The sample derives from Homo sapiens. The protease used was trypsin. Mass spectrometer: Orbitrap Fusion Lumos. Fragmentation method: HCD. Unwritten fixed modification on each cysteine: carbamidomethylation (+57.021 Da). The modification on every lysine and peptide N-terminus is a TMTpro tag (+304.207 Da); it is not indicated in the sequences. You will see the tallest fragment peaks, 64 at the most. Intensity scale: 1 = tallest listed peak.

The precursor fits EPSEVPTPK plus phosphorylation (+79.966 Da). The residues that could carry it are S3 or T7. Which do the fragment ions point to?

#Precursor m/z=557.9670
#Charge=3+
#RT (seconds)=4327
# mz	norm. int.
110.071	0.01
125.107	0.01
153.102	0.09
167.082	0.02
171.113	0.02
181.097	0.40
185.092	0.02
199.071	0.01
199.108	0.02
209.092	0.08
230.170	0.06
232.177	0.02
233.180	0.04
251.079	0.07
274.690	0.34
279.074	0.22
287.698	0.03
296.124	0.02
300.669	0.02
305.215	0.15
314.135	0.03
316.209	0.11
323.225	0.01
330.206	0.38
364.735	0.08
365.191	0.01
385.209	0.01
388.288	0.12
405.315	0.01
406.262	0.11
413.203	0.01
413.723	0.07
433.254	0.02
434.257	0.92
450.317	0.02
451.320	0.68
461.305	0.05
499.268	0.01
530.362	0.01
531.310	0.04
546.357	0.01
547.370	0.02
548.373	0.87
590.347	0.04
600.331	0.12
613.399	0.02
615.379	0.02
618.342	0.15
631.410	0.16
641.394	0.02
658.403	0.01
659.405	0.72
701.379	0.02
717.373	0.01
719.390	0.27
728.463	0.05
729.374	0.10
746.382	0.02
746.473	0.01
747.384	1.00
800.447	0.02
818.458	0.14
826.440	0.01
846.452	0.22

The modification sits at T7, so the peptide is EPSEVPT[+79.9663]PK. b3 at 618.342, b4 at 747.384 and b5 at 846.452 can be explained by T7 but not by S3.

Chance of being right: 0.99
Annotation: 451.320 = y1 | 548.373 = y2 | 274.690 = y2^2+ | 826.440 = y4 | 413.723 = y4^2+ | 434.257 = b1 | 531.310 = b2 | 618.342 = b3 | 747.384 = b4 | 846.452 = b5 | 530.362 = y2-H2O | 631.410 = y3-H3PO4 | 316.209 = y3-H3PO4^2+ | 728.463 = y4-H3PO4 | 364.735 = y4-H3PO4^2+ | 600.331 = b3-H2O | 406.262 = a1 | 590.347 = a3 | 719.390 = a4 | 818.458 = a5 | 167.082 = int. PS-H2O | 185.092 = int. PS | 251.079 = int. PT[+79.9663]-CO | 279.074 = int. PT[+79.9663] | 296.124 = int. PSE-H2O | 314.135 = int. PSE | 413.203 = int. PSEV | 305.215 = tag ion